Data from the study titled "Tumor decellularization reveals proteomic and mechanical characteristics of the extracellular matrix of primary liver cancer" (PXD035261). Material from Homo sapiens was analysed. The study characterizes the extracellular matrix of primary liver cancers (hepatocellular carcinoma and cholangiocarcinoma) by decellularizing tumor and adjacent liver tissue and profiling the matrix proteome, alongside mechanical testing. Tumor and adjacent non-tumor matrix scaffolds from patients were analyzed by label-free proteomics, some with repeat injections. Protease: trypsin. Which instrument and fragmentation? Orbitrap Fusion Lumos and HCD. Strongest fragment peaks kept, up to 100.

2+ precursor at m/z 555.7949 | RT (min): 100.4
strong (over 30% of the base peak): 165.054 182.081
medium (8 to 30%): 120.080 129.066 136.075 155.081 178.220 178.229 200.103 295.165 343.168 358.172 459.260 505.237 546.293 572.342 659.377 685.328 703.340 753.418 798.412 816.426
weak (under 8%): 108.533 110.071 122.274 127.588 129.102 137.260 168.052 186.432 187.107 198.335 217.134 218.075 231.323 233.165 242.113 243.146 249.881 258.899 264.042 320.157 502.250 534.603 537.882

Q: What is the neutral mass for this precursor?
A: By the relation M = (m/z − 1.00728) × 2, M is 1109.575 Da.

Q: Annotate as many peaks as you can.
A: y1 (182.081) | y2 (295.165) | y6 (753.418) | b2 (129.066) | b3 (200.103) | b5 (358.172) | b8 (703.340) | b9 (816.426) | b8-18 (685.328) | b9-18 (798.412) | internal PTFL (459.260) | internal PTFLL (572.342) | immonium F (120.080) | immonium Y (136.075)

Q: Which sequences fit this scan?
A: GAAASPTFLLY (99%)